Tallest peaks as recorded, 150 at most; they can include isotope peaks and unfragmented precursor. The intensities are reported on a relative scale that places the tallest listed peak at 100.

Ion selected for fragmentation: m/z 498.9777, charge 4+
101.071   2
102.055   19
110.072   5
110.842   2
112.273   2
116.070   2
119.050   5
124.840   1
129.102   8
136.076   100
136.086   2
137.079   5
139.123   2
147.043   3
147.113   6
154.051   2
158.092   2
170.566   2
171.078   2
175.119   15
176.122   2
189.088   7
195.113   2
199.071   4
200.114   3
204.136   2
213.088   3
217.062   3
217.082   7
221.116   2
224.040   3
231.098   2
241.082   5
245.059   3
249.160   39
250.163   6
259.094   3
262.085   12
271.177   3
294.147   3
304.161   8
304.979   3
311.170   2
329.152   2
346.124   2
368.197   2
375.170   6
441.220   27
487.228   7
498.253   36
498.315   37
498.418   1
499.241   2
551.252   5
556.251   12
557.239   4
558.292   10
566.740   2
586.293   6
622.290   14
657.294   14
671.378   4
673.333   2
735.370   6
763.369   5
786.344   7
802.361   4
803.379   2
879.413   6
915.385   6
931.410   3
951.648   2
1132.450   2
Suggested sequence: YISRDQVSEEETN[Deamidated]HER, 0.99
Mods: deamidation on N13; Formula: C81H125N25O34; Mass error: -0.2 ppm; Intensity explained: 58%; Bonds covered: 8 of 15; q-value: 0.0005; Protein: Elongation factor Ts (tsf, P80700); Position in protein: 191-206
Explained peaks: {"101.071": "imm Q", "102.055": "imm E", "110.072": "imm H", "136.076": "imm Y", "137.079": "imm Y 13C", "158.092": "y(1)-NH3", "175.119": "y(1)", "176.122": "y(1) 13C", "189.088": "int SE-CO", "199.071": "int SE-H2O", "213.088": "int ET-H2O", "217.082": "int SE", "221.116": "y(3)++", "231.098": "int ET", "241.082": "int EE-H2O", "249.160": "a(2)", "250.163": "a(2) 13C", "259.094": "int EE", "304.161": "y(2)", "329.152": "y(5)++", "346.124": "int SEE", "441.220": "y(3)", "487.228": "int SRDQ", "556.251": "y(4)", "657.294": "y(5)", "763.369": "b(6)", "786.344": "y(6)", "915.385": "y(7)"}

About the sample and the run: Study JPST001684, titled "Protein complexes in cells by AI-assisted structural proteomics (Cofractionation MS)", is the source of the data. The sample comes from Bacillus subtilis subsp. subtilis str. 168. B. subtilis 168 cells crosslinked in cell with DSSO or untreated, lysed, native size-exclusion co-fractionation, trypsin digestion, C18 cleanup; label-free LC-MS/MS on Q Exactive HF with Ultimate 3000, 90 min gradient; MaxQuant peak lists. The sample: strain: 168. The peptides come from proteins digested with trypsin.